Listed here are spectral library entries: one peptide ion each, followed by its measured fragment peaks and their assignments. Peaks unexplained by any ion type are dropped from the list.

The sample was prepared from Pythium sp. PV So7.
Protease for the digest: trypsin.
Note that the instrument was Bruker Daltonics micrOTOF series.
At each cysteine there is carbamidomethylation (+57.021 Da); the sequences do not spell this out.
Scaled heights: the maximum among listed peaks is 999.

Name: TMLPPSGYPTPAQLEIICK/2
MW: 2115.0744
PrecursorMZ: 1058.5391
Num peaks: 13
420.229 24 y3+
443.229 22 b4+
502.230 15 internal PPSGY
533.305 23 y4+
684.352 20 b7+
775.443 21 y6+
847.398 93 b8+
903.486 16 y7+
1071.585 106 y9+
1269.686 204 y11+
1489.751 16 y13+
1770.913 999 y16+
1883.984 199 y17+
Confidence in the match: 99%